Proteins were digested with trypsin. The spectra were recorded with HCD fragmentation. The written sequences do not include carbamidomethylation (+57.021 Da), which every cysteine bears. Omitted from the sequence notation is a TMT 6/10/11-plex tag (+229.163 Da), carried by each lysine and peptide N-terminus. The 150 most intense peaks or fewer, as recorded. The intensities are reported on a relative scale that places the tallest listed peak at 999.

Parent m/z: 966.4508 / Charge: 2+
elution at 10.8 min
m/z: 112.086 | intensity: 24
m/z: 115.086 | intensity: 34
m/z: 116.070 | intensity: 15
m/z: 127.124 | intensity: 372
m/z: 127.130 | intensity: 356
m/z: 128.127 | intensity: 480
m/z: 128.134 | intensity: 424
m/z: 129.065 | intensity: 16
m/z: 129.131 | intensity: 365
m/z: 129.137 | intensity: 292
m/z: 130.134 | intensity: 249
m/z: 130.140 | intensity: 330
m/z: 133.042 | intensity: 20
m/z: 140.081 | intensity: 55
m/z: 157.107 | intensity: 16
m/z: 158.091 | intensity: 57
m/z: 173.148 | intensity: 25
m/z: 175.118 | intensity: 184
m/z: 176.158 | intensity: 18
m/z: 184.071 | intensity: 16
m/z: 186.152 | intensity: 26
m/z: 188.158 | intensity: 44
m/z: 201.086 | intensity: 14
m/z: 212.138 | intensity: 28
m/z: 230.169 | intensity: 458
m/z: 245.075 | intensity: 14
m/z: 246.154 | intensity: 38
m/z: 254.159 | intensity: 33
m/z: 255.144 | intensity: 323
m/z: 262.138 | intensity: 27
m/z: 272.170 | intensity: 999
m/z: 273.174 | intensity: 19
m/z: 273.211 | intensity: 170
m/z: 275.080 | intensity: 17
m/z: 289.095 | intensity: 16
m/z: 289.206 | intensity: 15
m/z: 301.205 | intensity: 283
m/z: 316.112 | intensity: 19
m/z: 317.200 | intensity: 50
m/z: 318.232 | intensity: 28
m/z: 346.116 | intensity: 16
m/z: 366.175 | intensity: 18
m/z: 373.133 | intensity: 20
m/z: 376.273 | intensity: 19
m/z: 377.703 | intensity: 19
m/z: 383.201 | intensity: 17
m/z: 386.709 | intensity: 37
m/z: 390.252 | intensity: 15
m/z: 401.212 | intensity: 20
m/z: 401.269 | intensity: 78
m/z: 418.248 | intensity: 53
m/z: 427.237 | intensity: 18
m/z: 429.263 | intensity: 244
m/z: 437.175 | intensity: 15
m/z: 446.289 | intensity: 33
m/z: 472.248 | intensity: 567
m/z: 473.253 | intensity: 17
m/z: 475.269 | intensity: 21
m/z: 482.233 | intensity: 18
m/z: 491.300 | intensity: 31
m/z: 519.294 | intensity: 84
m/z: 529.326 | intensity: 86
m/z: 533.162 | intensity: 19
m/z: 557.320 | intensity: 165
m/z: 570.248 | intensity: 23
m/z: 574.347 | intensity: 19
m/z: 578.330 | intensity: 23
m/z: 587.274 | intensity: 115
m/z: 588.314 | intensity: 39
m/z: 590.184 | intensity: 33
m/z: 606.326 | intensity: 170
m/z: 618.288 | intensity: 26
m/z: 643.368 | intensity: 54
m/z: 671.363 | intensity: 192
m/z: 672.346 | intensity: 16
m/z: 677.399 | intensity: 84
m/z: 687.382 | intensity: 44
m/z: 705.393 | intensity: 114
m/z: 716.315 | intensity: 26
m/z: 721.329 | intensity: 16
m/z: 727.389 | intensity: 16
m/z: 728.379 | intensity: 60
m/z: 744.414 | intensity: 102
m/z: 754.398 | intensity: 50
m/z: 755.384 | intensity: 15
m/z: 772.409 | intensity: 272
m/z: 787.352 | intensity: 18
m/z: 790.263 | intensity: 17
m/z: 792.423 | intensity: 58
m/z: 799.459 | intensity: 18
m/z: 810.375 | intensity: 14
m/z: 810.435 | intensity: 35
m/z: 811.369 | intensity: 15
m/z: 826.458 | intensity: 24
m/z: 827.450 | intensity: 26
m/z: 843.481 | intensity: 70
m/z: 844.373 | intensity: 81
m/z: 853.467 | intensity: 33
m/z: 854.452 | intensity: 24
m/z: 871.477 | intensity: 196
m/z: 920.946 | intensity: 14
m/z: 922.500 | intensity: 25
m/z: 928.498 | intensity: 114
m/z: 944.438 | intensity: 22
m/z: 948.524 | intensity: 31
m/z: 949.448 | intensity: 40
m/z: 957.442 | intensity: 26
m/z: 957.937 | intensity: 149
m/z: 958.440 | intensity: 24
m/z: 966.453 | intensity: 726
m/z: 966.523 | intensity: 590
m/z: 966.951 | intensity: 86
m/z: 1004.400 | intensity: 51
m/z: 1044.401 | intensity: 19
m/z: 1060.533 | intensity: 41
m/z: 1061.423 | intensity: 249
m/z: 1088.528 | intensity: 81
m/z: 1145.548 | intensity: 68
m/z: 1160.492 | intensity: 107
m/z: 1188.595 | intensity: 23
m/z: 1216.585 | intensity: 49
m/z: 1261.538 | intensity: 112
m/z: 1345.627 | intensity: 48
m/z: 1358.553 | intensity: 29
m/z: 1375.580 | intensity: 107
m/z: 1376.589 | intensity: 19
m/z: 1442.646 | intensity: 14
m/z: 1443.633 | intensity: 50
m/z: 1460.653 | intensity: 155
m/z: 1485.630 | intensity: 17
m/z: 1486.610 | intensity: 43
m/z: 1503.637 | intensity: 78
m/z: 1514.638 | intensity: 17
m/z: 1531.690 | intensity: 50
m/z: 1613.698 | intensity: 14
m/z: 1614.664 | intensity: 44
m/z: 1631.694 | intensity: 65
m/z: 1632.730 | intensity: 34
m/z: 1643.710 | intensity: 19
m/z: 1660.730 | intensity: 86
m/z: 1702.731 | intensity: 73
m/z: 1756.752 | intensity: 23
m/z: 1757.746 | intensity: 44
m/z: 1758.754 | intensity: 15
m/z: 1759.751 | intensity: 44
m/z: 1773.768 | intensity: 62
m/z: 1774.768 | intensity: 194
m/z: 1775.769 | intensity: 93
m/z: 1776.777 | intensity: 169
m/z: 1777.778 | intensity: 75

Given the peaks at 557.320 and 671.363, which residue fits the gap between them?
The distance between the peaks is 114.043, which fits the residue mass of asparagine (N), 114.043.

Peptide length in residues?
Number of residues: 16.

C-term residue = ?
R (arginine).

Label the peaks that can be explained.
175.118 [y1 +R], 272.170 [y2 +P], 401.212 [y3 +E], 472.248 [y4 +A], 587.274 [y5 +D], 716.315 [y6 +E], 787.352 [y7 +A], 844.373 [y8 +G], 1004.400 [y9 +C], 1061.423 [y10 +G], 1160.492 [y11 +V], 1261.538 [y12 +T], 1375.580 [y13 +N], 1503.637 [y14 +Q], 1631.694 [y15 +Q], 301.205 [b1 +A], 429.263 [b2 +Q], 557.320 [b3 +Q], 671.363 [b4 +N], 772.409 [b5 +T], 871.477 [b6 +V], 928.498 [b7 +G], 1088.528 [b8 +C], 1145.548 [b9 +G], 1216.585 [b10 +A], 1345.627 [b11 +E], 1460.653 [b12 +D], 1531.690 [b13 +A], 1660.730 [b14 +E], 157.107 [y1-18], 158.091 [y1-17], 254.159 [y2-18], 255.144 [y2-17], 383.201 [y3-18], 570.248 [y5-17], 1044.401 [y10-17], 1358.553 [y13-17], 1485.630 [y14-18], 1486.610 [y14-17], 1613.698 [y15-18], 1614.664 [y15-17], 754.398 [b5-18], 755.384 [b5-17], 853.467 [b6-18], 854.452 [b6-17], 1442.646 [b12-18], 1443.633 [b12-17], 1643.710 [b14-17], 273.211 [a1], 401.269 [a2], 529.326 [a3], 643.368 [a4], 744.414 [a5], 843.481 [a6], 1060.533 [a8], 1188.595 [a10], 1632.730 [a14], 957.442 [parent-18(2+)], 957.937 [parent-17(2+)], 966.453 [parent(2+)], 129.065 [int. GA], 201.086 [int. AE], 245.075 [int. ED], 275.080 [int. GCG], 289.095 [int. CGA], 316.112 [int. AED], 346.116 [int. GCGA], 373.133 [int. GAED], 112.086 [Imm-R-17], 133.042 [Imm-C(cam)], 230.169 [tag ion], 127.124 [reporter], 127.130 [reporter], 128.127 [reporter], 128.134 [reporter], 129.131 [reporter], 129.137 [reporter], 130.134 [reporter], 130.140 [reporter], 273.174 [y2 isotope], 473.253 [y4 isotope], 958.440 [parent-17(2+) isotope], 966.951 [parent(2+) isotope], 1376.589 [y13 isotope]

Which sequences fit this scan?
AQQNTVGCGAEDAEPR [99%]